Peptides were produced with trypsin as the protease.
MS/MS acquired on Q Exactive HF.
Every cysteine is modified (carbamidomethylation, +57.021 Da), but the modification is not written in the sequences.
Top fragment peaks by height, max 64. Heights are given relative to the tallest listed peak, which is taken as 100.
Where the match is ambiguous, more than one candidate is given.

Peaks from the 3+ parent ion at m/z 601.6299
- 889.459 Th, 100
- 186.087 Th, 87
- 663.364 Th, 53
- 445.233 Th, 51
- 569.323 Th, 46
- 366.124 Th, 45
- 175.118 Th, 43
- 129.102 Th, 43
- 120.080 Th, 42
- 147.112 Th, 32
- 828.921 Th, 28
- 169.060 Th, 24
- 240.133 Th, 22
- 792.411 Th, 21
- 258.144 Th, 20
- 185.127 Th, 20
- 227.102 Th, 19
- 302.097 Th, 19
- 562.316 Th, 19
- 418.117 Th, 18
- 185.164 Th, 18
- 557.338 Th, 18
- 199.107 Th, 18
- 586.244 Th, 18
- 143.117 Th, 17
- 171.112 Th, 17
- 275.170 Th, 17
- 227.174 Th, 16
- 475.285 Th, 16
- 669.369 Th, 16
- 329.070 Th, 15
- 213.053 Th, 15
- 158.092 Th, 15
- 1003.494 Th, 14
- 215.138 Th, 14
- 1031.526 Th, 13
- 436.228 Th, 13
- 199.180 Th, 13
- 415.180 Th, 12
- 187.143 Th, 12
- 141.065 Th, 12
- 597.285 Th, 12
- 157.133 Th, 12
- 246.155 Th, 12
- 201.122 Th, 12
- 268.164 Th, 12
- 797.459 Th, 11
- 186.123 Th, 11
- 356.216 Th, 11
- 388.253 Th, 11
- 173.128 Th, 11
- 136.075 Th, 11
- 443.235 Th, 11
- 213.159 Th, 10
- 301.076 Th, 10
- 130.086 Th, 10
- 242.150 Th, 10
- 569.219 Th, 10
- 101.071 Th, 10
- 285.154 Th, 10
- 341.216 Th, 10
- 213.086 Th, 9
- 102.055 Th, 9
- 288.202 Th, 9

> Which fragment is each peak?
imm(Q) at 101.071 | imm(E) at 102.055 | y1-H2O at 129.102 | y1-NH3 at 130.086 | y1 at 147.112 | int. AL-CO at 157.133 | a2 at 158.092 | b2-NH3 at 169.060 | int. SI-CO at 173.128 | int. AL at 185.127 | b2 at 186.087 | int. LT-CO at 187.143 | int. PE-CO at 199.107 | int. SI at 201.122 | int. LT at 215.138 | int. PE at 227.102 | int. IQ at 242.150 | y2-NH3 at 258.144 | y2 at 275.170 | b3 at 285.154 | int. DDA at 302.097 | y3 at 388.253 | int. DDAL at 415.180 | y8-H2O++ at 436.228 | y8++ at 445.233 | y4 at 475.285 | y5 at 562.316 | b6-NH3 at 569.219 | b6 at 586.244 | y6 at 663.364 | y7 at 792.411 | y8 at 889.459 | y9 at 1003.494

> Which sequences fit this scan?
ANVDDALTNPETSSIQK
Posterior probability: 99%

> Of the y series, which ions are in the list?
y1, y2, y3, y4, y5, y6, y7, y8 and y9.

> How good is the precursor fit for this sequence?
-0.8 ppm, based on a calculated m/z of 601.6304.